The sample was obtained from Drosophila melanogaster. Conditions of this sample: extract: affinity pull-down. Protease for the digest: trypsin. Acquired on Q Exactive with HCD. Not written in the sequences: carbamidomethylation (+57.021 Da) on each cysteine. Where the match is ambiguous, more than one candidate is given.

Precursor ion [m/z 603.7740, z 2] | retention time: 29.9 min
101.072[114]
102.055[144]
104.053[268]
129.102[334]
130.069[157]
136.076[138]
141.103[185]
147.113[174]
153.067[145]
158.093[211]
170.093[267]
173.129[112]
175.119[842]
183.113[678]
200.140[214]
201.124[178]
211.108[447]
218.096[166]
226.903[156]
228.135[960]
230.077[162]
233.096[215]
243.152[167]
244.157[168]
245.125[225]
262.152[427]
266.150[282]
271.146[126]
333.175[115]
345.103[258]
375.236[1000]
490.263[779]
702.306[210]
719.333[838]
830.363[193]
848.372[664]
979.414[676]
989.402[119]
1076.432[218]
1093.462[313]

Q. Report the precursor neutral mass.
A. The calculation (m/z − 1.00728) × 2 returns 1205.533 Da.

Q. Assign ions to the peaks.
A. y3 at 375.24, b2 at 228.14, y1 at 175.12, y6 at 719.33, y4 at 490.26, internal-IS-H2O at 183.11, y8 at 979.41, y7 at 848.37, b2-NH3 at 211.11, y2 at 262.15, y9 at 1093.46, imm(M) at 104.05, internal-NDD at 345.10, y2-NH3 at 245.13, y9-NH3 at 1076.43, a2 at 200.14, y1-NH3 at 158.09, y6-NH3 at 702.31, y7-H2O at 830.36, internal-IS at 201.12, internal-ND at 230.08, imm(E) at 102.06, internal-IS-CO at 173.13

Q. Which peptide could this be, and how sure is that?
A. INMENDDISR (confident)

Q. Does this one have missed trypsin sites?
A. No site was missed.

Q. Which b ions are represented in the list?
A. b2.